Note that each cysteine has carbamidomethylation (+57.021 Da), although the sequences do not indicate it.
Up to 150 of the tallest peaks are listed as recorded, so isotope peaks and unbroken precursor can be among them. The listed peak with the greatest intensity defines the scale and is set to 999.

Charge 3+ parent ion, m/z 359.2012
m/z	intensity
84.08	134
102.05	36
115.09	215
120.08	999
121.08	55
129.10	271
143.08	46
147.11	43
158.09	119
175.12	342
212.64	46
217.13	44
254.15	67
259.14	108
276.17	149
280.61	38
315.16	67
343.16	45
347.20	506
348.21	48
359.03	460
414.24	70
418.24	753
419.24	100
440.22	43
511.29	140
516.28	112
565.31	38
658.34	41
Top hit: VKGEPFAATR
Confidence: 98%
Chemical formula: C48H78N14O14 | Calculated mass: 1074.5822 Da | Precursor error: -0.4 ppm | Backbone bonds with an ion: 6 of 9 | Precursor neutral mass: 1074.582 Da
Peak labels:
84.08 → imm K-NH3
102.05 → imm E
115.09 → int AA-CO
120.08 → imm F
121.08 → imm F iso1
143.08 → int AA
158.09 → y1-NH3
175.12 → y1
259.14 → y2-NH3
276.17 → y2
315.16 → int KGE
347.20 → y3
348.21 → y3 iso1
414.24 → b4
418.24 → y4
419.24 → y4 iso1
511.29 → b5
565.31 → y5

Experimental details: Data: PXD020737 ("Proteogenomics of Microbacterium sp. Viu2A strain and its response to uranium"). The specimen is from Microbacterium sp. The sample: strain: Viu2A. Proteins were cut into peptides with trypsin. Instrument: Q Exactive HF.